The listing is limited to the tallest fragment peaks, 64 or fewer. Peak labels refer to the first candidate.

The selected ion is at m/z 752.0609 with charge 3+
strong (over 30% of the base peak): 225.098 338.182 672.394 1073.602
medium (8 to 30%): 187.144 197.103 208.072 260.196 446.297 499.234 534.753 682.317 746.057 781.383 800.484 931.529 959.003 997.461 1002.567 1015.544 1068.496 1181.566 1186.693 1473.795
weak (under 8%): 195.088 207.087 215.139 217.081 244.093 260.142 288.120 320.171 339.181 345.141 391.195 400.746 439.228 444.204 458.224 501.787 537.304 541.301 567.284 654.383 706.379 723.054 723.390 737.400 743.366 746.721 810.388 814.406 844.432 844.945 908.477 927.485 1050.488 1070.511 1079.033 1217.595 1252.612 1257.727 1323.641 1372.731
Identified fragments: 260.20 = y2 +LK, 446.30 = y4 +SV, 672.39 = y6 +PE, 800.48 = y7 +K, 400.75 = y7²⁺, 931.53 = y8 +M, 1002.57 = y9 +A, 501.79 = y9²⁺, 1073.60 = y10 +A, 537.30 = y10²⁺, 1186.69 = y11 +I, 1257.73 = y12 +A, 1372.73 = y13 +D, 1473.80 = y14 +T, 737.40 = y14²⁺, 908.48 = y17²⁺ +QDV, 959.00 = y18²⁺ +T, 1015.54 = y19²⁺ +L, 723.05 = y20³⁺ +H, 225.10 = b2 +SH, 338.18 = b3 +L, 439.23 = b4 +T, 567.28 = b5 +Q, 682.32 = b6 +D, 781.38 = b7 +V, 391.20 = b7²⁺, 997.46 = b9 +TD, 499.23 = b9²⁺, 1068.50 = b10 +A, 534.75 = b10²⁺, 1181.57 = b11 +I, 1252.61 = b12 +A, 1323.64 = b13 +A, 215.14 = y4-NH3²⁺, 654.38 = y6-H2O, 207.09 = b2-H2O, 320.17 = b3-H2O, 1050.49 = b10-H2O, 197.10 = a2, 746.06 = parent-H2O³⁺, 217.08 = internal TD, 244.09 = internal QD, 260.14 = internal MK, 288.12 = internal TDA, 345.14 = internal TQD, 458.22 = internal LTQD, 723.39 = y20³⁺ isotope
ID: SHLTQDVTDAIAAMKPESVLK [99%]
PTMs: none
Elemental formula: C97H164N26O33S
Calculated monoisotopic mass: 2253.1675 Da
Matched intensity: 85%
Stretches of unproven order: P16-E17, S18-V19, L20-K21

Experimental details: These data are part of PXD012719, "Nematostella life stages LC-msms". Organism(s): Nematostella vectensis. The peptides result from digestion with trypsin. Mass spectrometer Q Exactive, fragmentation HCD.